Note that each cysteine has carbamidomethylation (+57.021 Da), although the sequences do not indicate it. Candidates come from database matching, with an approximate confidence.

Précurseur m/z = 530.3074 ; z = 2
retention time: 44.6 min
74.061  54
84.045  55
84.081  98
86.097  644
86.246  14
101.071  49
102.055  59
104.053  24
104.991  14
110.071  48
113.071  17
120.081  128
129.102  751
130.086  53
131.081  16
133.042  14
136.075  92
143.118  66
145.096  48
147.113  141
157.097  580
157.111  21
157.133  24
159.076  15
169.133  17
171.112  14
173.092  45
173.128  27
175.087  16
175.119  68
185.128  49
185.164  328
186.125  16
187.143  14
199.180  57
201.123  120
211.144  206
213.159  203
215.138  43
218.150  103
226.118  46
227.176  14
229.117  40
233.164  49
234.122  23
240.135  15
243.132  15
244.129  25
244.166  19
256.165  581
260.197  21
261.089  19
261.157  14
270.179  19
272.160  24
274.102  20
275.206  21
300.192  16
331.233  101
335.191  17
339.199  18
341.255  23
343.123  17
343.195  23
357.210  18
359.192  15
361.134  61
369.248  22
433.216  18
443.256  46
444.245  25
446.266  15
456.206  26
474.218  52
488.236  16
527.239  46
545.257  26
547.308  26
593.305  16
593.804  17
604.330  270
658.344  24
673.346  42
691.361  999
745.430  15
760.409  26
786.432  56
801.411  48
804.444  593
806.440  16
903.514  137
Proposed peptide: GVVLSGTDLAK (prob. 99%)
Modifications: none
Error: +2.9 ppm
Measured neutral mass: 1058.600 Da
Peak annotations: 147.113 [y1], 218.150 [y2], 331.233 [y3], 547.308 [y5], 604.330 [y6], 691.361 [y7], 804.444 [y8], 903.514 [y9], 157.097 [b2], 256.165 [b3], 369.248 [b4], 130.086 [y1-NH3], 201.123 [y2-NH3], 673.346 [y7-H2O], 786.432 [y8-H2O], 443.256 [y9-H2O^2], 129.102 [a2], 341.255 [a4], 131.081 [int GT-CO], 157.133 [int LA-CO], 159.076 [int GT], 185.128 [int LA], 185.164 [int VL-CO], 213.159 [int VL], 229.117 [int DL], 274.102 [int GTD], 300.192 [int VLS], 357.210 [int VLSG], 359.192 [int LSGT], 361.134 [int SGTD], 74.061 [immonium T], 84.081 [immonium K-NH3], 86.097 [immonium L/I]

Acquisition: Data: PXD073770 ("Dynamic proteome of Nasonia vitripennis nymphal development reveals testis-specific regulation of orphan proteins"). Organism of origin: Nasonia vitripennis. The protein sample was treated with trypsin for digestion. MS used: Q Exactive HF.